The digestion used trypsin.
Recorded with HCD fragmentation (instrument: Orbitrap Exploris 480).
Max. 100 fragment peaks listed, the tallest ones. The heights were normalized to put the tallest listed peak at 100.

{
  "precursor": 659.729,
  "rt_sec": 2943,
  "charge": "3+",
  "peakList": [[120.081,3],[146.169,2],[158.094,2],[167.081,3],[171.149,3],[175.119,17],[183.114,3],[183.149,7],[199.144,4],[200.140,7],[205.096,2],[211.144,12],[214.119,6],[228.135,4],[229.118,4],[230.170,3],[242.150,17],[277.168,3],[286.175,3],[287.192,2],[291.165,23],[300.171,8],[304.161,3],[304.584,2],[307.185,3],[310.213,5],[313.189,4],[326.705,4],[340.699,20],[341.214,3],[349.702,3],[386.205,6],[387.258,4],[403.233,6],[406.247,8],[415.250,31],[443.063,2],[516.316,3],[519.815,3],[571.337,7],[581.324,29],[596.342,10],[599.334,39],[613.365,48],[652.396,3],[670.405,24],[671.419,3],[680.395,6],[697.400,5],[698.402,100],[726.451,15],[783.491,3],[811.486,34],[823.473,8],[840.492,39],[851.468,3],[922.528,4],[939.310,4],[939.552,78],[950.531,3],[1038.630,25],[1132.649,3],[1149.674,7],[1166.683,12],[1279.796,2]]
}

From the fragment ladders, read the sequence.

The 3+ precursor ion, m/z 659.729, has neutral mass 1976.165 Da.

y ions, from the C-terminus, starting at water plus a proton (19.018):
y1 175.119: +156.101 = R
y2 304.161: +129.042 = E
y3 403.233: +99.072 = V
y4 516.316: +113.083 = L/I
y5 613.365: +97.049 = P
y6 726.451: +113.086 = L/I
y7 840.492: +114.041 = N
y? 1166.683: +326.191 = a gap (residues unknown)
Gap from the last y ion to MH+: 810.49 = a gap (residues unknown)

Here is the b series, read from the N-terminus and starting from a proton (1.007):
b1 287.192: +286.185 = G with the terminal +229.16
b2 415.250: +128.058 = Q
b4 599.334: +184.084 = a gap that may be P + S (this step gives no order)
b5 698.402: +99.068 = V
b6 811.486: +113.084 = L/I
b7 939.552: +128.066 = Q

From b 939.552, y 840.492 and the neutral mass: 198.14 = perhaps V + V

That gives [TMT6plex]-GQ[184.084]VLQ[198.14]NLPLVER; these steps do not settle the rest. L stands for leucine or isoleucine, which have the same mass.

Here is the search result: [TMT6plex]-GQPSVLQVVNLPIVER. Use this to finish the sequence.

PS weighs 184.085, for the gap of 184.084.
VV weighs 198.137, for the gap of 198.14.
Whole peptide: calculated 1976.162 Da, measured 1976.165.

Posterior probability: 0.99
Marked peaks:
- 175.119: y1
- 304.161: y2
- 403.233: y3
- 516.316: y4
- 613.365: y5
- 307.185: y5²⁺
- 726.451: y6
- 840.492: y7
- 519.815: y9²⁺
- 1166.683: y10
- 287.192: b1
- 415.250: b2
- 599.334: b4
- 698.402: b5
- 811.486: b6
- 939.552: b7
- 158.094: y1-NH3
- 386.205: y3-NH3
- 596.342: y5-NH3
- 823.473: y7-NH3
- 1149.674: y10-NH3
- 581.324: b4-H2O
- 680.395: b5-H2O
- 922.528: b7-NH3
- 387.258: a2
- 571.337: a4
- 670.405: a5
- 783.491: a6
- 171.149: int. VV-CO
- 183.149: int. LP-CO
- 199.144: int. VV
- 200.140: int. QV-CO
- 211.144: int. LP
- 214.119: int. VN
- 228.135: int. QV
- 229.118: int. VE
- 242.150: int. LQ
- 310.213: int. PIV
- 313.189: int. VVN
- 230.170: tag ion